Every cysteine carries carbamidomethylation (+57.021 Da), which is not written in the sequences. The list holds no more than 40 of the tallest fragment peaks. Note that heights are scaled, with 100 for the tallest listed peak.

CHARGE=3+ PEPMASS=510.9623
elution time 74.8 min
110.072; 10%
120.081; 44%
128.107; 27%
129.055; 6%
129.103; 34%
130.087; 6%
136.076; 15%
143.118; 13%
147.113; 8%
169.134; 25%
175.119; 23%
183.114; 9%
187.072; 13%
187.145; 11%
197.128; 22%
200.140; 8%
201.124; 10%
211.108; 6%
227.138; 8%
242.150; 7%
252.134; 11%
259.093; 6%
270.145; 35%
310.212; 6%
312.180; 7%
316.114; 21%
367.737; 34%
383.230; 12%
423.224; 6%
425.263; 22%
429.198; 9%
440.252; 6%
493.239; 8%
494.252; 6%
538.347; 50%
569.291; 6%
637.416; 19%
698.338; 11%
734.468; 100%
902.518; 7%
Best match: [+42.0106]-LNLGEEVPVIIHR
Reliability: good, 90%
Modified residues: acetylation on the N-terminus
Precursor error: +5.5 ppm
Matched intensity: 71%
Cleavages seen: 11 of 12
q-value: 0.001
Measured neutral mass: 1529.865 Da
Peak labels:
- 175.119: y1+
- 312.180: y2+
- 425.263: y3+
- 538.347: y4+
- 637.416: y5+
- 734.468: y6+
- 367.737: y6++
- 270.145: b2+
- 383.230: b3+
- 440.252: b4+
- 569.291: b5+
- 698.338: b6+
- 252.134: b2-H2O+
- 423.224: b4-NH3+
- 128.107: a1+
- 242.150: a2+
- 169.134: internal-VP-CO
- 187.072: internal-GE
- 197.128: internal-VP
- 259.093: internal-EE
- 310.212: internal-PVI
- 316.114: internal-GEE
- 429.198: internal-LGEE
- 110.072: imm H

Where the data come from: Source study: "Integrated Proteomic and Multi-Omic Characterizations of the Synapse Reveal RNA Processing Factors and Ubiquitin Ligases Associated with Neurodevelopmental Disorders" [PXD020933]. Species in the dataset: Homo sapiens and Mus musculus. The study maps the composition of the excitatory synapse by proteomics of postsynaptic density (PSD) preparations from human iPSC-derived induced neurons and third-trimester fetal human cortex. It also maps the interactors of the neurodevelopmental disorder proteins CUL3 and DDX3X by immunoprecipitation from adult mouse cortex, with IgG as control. Sample conditions: strain: hiPSC-derived induced neurons; material: induced neurons; time: 3 weeks; extract: postsynaptic density fraction. The digestion used trypsin. Run on Q Exactive, fragmented with HCD.